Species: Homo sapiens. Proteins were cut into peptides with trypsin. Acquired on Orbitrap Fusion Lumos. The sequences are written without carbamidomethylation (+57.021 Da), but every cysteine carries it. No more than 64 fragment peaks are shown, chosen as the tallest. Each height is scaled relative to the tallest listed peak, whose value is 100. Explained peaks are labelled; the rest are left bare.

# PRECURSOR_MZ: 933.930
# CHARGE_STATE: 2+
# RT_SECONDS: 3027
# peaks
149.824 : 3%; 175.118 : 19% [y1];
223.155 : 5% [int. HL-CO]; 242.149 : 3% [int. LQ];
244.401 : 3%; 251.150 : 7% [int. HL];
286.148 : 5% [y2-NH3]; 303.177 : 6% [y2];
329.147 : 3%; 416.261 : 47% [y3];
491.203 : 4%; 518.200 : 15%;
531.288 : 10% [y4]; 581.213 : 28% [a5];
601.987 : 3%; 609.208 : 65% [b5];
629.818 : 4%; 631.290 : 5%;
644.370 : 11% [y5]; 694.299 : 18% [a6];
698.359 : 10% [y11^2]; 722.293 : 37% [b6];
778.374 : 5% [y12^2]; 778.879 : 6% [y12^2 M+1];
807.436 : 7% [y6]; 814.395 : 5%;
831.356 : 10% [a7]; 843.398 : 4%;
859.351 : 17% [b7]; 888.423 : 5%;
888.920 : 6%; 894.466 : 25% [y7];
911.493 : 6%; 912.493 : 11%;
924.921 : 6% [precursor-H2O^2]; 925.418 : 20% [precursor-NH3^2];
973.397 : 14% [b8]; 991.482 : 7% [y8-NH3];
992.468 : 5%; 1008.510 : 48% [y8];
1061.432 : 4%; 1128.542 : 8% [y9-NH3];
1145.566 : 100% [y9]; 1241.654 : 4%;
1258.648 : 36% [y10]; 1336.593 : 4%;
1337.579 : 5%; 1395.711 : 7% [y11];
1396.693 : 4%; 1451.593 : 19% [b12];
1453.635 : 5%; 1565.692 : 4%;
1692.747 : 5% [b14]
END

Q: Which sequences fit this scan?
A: [Gln->pyro-Glu]-QEACHLHNSYLDLQR (prob. 99%)

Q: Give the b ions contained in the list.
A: b5, b6, b7, b8, b12 and b14.

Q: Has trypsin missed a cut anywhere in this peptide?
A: None.

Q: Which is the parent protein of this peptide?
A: Protein sel-1 homolog 3 (SEL1L3, Q68CR1), residues 472 to 486.